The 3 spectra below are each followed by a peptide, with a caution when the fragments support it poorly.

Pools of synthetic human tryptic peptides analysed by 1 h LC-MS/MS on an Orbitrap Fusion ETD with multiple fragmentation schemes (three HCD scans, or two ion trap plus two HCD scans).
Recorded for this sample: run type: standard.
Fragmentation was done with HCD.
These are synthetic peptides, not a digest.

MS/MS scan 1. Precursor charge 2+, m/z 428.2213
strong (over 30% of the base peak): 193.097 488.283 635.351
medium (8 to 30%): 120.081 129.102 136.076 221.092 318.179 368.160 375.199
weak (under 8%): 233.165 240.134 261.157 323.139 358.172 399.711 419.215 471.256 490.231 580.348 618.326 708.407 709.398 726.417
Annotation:
- 120.08: imm F
- 129.10: y1-H2O
- 136.08: imm Y
- 193.10: a2
- 221.09: b2
- 261.16: y2
- 318.18: y5 2+
- 358.17: y3-NH3
- 368.16: b3
- 375.20: y3
- 399.71: y6 2+
- 419.22: prec-H2O 2+
- 471.26: y4-NH3
- 488.28: y4
- 618.33: y5-NH3
- 635.35: y5
Match: GYFINNK, probability 99%

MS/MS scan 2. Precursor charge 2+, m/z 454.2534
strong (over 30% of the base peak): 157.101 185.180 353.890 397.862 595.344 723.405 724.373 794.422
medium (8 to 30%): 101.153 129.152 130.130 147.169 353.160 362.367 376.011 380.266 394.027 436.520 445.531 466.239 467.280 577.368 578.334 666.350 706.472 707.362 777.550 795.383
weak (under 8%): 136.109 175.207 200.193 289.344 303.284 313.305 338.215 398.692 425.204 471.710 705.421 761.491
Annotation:
- 425.20: b4-NH3
- 794.42: y6
Match: LAQEYRK, probability 60%; none of these, probability 40%

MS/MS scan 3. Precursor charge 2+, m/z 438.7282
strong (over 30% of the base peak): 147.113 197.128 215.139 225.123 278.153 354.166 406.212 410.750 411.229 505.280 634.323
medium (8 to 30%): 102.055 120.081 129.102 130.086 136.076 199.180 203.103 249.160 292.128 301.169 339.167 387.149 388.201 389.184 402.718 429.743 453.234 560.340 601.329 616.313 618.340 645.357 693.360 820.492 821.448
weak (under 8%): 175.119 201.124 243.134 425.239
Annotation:
- 102.06: a1
- 129.10: y1-H2O
- 130.09: y1-NH3
- 147.11: y1
- 215.14: a2
- 225.12: b2-H2O
- 243.13: b2
- 278.15: y2
- 354.17: b3-H2O
- 388.20: y3-H2O
- 389.18: y3-NH3
- 406.21: y3
- 453.23: b4-H2O
- 505.28: y4
- 616.31: y5-H2O
- 634.32: y5
Match: EIEVQMK, probability 99%